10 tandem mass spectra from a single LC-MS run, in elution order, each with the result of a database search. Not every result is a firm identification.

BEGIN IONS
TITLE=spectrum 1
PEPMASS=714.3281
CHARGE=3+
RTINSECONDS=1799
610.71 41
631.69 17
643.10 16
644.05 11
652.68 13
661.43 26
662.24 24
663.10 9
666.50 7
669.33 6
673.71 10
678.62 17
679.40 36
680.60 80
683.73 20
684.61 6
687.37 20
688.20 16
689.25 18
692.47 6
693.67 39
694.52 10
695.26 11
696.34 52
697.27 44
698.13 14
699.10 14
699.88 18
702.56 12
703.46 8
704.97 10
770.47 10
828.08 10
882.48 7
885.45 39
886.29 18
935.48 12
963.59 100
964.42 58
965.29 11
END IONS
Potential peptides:
1. [+57.0215]-SAGVDDQENWHEGKENIR (confidence 0.30)
Fragment matches:
770.47 y12++
828.08 y13++
885.45 y14++
963.59 y16++
666.50 y17+++

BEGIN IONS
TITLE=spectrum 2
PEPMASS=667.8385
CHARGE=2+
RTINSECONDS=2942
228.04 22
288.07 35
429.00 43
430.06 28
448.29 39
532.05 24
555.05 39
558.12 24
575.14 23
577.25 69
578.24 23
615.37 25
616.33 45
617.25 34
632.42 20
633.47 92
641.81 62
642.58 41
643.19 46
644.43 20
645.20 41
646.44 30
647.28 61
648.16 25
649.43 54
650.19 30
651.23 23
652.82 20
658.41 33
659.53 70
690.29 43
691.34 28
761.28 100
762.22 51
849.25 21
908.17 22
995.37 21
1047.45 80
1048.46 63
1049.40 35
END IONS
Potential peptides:
1. TE[+57.0215]DELLETSLK (confidence 0.50)
2. [+57.0215]-TEDELLETSLK (confidence 0.20)
Fragment matches under the best match:
448.29 y4
577.25 y5
690.29 y6
1047.45 y9
288.07 b2
532.05 b4
645.20 b5
578.24 y5 iso1
1048.46 y9 iso1

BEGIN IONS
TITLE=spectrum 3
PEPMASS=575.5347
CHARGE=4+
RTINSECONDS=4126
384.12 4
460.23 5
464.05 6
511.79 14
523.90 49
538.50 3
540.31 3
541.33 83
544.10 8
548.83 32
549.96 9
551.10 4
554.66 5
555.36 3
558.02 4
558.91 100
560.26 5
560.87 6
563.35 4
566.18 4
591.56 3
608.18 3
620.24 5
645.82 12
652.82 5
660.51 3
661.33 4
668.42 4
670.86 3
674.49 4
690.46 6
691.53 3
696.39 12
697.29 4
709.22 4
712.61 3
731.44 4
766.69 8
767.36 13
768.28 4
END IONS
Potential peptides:
1. [+57.0215]-LVVSDHSHEGWLDFC[+57.0215]SLIK (confidence 0.50)
2. LVVSDH[+57.0215]SHEGWLDFC[+57.0215]SLIK (confidence 0.10)
3. LVVSDHSH[+57.0215]EGWLDFC[+57.0215]SLIK (confidence 0.05)
Fragment matches under the best match:
460.23 y4
620.24 y5
767.36 y6
511.79 b13+++
768.28 y6 iso1

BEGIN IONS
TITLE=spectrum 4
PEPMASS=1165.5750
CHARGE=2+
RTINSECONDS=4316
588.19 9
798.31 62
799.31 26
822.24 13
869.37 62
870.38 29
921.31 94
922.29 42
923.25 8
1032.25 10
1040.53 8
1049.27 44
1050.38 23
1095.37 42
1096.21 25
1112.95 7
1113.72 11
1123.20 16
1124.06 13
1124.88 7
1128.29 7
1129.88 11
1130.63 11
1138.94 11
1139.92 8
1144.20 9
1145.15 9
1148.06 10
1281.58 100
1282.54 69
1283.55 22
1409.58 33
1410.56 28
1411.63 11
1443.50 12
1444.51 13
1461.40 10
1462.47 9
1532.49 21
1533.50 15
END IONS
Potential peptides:
1. [+57.0215]-AVDDSYNVQPDTVAPIWNLR (confidence 0.35)
Fragment matches:
588.19 y4
798.31 y6
869.37 y7
1281.58 y11
1409.58 y12
822.24 b7
921.31 b8
1049.27 b9
1461.40 b13
1532.49 b14
1032.25 b9-NH3
1128.29 b10-H2O
1443.50 b13-H2O
1444.51 b13-NH3
799.31 y6 iso1
870.38 y7 iso1
922.29 b8 iso1
1050.38 b9 iso1
1282.54 y11 iso1
1410.56 y12 iso1
1462.47 b13 iso1
1533.50 b14 iso1

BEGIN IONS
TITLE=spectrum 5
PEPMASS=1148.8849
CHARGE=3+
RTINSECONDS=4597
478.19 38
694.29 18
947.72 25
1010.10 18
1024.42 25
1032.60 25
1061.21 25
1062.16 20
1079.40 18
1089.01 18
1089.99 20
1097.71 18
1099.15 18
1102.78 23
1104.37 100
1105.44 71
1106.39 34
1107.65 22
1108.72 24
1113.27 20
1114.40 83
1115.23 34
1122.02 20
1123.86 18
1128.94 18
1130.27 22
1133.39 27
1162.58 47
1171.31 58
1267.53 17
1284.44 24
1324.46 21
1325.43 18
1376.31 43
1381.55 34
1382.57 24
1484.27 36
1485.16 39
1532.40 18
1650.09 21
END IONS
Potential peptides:
1. [+57.0215]-GYSFGHPSSVAGEVVFNTGLGGYPEALTDPAYK (confidence 0.20)
2. GYSFGH[+57.0215]PSSVAGEVVFNTGLGGYPEALTDPAYK (confidence 0.05)
3. GYSFGH[+57.0215]PSSVAGEVVFNTGLGGYPEAITDPAYK (confidence 0.05)
Fragment matches under the best match:
478.19 y4
694.29 y6
1104.37 y10
1267.53 y11
1324.46 y12
1381.55 y13
947.72 b18++
1032.60 b20++
1061.21 b21++
1089.99 b22++
1171.31 b23++
1284.44 b25++
1376.31 b27++
1484.27 b29++
1650.09 b32++
1105.44 y10 iso1
1325.43 y12 iso1
1382.57 y13 iso1

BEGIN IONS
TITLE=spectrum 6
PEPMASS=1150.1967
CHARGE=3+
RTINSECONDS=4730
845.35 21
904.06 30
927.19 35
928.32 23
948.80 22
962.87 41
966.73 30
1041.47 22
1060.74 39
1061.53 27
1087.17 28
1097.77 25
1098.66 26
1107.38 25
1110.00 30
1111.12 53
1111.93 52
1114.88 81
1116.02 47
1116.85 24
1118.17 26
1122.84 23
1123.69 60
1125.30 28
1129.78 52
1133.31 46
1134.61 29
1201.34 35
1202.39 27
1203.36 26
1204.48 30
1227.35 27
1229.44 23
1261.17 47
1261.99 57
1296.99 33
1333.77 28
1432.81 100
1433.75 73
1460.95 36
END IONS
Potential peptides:
1. VAQTQAGEAAGGWTGQESLSDSDPEMWELLQR with an M+1 precursor (confidence 0.55)
Fragment matches:
1060.74 y18++
1111.12 y19++
1204.48 y20++
1261.17 y22++
1296.99 y23++
1460.95 y27++
1041.47 b12

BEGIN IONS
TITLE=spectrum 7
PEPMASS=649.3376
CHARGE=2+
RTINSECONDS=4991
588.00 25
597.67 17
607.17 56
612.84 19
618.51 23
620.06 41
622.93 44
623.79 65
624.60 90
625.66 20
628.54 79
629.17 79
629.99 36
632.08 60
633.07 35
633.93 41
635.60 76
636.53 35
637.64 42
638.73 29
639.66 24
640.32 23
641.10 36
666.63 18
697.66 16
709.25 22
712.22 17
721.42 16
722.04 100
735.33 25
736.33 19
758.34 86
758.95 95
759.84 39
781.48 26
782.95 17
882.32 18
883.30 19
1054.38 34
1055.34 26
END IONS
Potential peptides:
1. [+57.0215]-SVTAFFNWLR (confidence 0.25)
Fragment matches:
588.00 y4
735.33 y5
882.32 y6
1054.38 y8
640.32 p-H2O++
1055.34 y8 iso1

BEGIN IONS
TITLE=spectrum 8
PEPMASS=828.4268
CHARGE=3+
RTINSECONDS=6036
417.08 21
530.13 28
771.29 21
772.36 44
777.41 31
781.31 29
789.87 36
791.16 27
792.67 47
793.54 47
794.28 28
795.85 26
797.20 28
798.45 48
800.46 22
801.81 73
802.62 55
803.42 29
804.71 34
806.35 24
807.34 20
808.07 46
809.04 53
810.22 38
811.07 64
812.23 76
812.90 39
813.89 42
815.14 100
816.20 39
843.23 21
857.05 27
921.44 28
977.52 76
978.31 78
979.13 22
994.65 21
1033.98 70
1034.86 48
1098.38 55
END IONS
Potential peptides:
1. NWLLFAC[+57.0215]H[+57.0215]VTNEVAQLIQGGR (confidence 0.15)
2. [+57.0215]-NWLLFAC[+57.0215]HVTNEVAQLIQGGR (confidence 0.15)
3. NWLLFAC[+57.0215]HVTNE[+57.0215]VAQLIQGGR (confidence 0.05)
Fragment matches under the best match:
417.08 y4
530.13 y5
771.29 y7
789.87 y14++
772.36 b12++
857.05 b14++
921.44 b15++
977.52 b16++
1033.98 b17++
1098.38 b18++

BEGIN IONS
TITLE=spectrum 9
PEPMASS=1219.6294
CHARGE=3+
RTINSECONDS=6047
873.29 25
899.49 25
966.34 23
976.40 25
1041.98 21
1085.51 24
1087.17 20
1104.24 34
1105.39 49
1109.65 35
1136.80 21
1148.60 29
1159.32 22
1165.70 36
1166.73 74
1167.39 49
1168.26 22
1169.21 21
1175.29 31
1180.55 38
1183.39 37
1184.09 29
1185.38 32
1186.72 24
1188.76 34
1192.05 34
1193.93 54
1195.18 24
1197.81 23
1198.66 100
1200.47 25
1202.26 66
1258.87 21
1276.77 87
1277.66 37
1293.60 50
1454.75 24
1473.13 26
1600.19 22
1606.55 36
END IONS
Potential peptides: unidentified

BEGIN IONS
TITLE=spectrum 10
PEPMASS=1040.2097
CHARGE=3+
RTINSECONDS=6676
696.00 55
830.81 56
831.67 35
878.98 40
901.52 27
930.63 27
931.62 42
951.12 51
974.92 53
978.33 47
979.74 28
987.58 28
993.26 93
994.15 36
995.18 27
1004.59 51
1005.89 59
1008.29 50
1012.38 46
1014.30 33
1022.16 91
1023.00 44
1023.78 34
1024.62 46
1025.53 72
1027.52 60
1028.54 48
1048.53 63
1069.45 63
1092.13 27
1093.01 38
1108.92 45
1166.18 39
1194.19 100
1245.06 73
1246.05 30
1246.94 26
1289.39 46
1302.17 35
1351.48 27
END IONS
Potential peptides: unidentified

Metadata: Recorded for this sample: material: liver. The proteins were cleaved with trypsin. The technique used to fragment the peptides was CID. Expect fragment mass errors of up to 0.5 m/z.